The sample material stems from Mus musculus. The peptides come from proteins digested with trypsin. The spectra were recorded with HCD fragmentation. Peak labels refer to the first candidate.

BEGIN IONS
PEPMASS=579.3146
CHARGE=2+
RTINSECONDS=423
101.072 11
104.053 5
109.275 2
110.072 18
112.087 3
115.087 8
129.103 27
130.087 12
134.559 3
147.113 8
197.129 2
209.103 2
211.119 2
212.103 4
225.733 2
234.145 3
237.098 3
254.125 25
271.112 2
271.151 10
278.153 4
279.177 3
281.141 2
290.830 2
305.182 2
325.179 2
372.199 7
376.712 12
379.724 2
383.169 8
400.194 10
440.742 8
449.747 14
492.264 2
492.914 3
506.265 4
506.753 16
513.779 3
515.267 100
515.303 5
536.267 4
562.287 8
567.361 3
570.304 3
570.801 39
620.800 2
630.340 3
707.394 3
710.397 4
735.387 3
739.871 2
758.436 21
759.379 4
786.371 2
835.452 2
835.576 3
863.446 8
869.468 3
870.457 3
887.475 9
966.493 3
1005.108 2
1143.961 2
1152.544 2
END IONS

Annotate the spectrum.
immonium Q	101.072
immonium M	104.053
immonium R-NH3	112.087
y(1)-H2O+	129.103
y(1)-NH3+	130.087
y(1)+	147.113
internal-PV	197.129
b(2)-NH3+	254.125
b(2)+	271.151
y(2)+	278.153
a(3)+	372.199
b(6)++	376.712
y(6)++	379.724
b(3)-NH3+	383.169
b(3)+	400.194
b(7)++	440.742
b(8)++	506.265
y(8)-NH3++	513.779
precursor-H2O++	570.304
precursor-NH3++	570.801
b(6)-NH3+	735.387
y(6)+	758.436
b(7)-NH3+	863.446
y(7)-H2O+	869.468
y(7)-NH3+	870.457
y(7)+	887.475

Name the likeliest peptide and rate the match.
* NREPVRQMK (0.98)

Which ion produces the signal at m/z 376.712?
The peak at m/z 376.712 is b(6)++: the first 6 residues (NREPVR), charge 2+.

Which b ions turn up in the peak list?
b2, b3, b6, b7 and b8.